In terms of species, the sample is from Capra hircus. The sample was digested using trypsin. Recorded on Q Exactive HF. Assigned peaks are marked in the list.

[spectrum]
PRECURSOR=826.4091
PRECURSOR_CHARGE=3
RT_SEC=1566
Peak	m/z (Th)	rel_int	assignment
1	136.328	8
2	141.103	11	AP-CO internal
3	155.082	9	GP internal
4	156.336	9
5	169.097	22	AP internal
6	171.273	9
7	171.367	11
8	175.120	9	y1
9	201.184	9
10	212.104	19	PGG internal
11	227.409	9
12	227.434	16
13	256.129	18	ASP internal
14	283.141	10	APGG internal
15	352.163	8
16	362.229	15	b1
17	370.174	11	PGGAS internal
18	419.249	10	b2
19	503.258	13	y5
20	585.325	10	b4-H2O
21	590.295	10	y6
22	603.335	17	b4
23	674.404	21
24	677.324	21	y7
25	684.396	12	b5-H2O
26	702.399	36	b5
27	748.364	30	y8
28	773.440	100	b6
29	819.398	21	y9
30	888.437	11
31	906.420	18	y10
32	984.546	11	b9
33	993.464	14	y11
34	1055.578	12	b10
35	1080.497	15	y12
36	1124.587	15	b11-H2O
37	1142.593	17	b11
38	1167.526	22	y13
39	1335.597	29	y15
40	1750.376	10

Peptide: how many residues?
26 residues.

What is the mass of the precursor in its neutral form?
It comes to 2476.205 Da, via (m/z − 1.00728) × 3.

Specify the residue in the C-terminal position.
The residue is arginine (R).

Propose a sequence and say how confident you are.
(+304.21)-GGPSVAPGGASPASSSSAASSPSSGR
Confidence in the match: 0.99

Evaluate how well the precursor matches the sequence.
A theoretical m/z of 826.4105 puts the error at -1.7 ppm.